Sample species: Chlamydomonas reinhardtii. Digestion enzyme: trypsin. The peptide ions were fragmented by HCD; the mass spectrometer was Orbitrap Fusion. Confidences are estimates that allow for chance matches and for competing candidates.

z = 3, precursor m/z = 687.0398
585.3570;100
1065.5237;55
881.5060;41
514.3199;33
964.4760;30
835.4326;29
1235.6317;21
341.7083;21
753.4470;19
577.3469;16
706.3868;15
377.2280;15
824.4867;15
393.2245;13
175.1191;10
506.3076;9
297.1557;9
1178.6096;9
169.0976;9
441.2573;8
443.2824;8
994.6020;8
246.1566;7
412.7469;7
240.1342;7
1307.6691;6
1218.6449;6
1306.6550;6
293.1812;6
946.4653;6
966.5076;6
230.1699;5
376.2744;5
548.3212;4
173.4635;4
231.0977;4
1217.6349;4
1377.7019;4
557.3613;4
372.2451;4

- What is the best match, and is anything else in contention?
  {"(+229.16)-AAAAAPAAGLTEEEALFAR": 0.99}

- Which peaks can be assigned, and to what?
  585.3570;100 [b5]
1065.5237;55 [y9]
881.5060;41 [b9]
514.3199;33 [b4]
964.4760;30 [y8]
835.4326;29 [y7]
1235.6317;21 [y11]
341.7083;21 [n/a]
753.4470;19 [b7]
577.3469;16 [y5]
706.3868;15 [y6]
377.2280;15 [n/a]
824.4867;15 [b8]
393.2245;13 [y3]
175.1191;10 [y1]
506.3076;9 [y4]
297.1557;9 [PAAG internal]
1178.6096;9 [y10]
169.0976;9 [AP internal]
441.2573;8 [n/a]
443.2824;8 [b3]
994.6020;8 [n/a]
246.1566;7 [y2]
412.7469;7 [n/a]
240.1342;7 [AAP internal]
1307.6691;6 [y12 M+1]
1218.6449;6 [n/a]
1306.6550;6 [y12]
293.1812;6 [n/a]
946.4653;6 [y8-H2O]
966.5076;6 [n/a]
230.1699;5 [cleaved tag]
376.2744;5 [n/a]
548.3212;4 [n/a]
173.4635;4 [n/a]
231.0977;4 [TE internal]
1217.6349;4 [n/a]
1377.7019;4 [y13]
557.3613;4 [a5]
372.2451;4 [b2]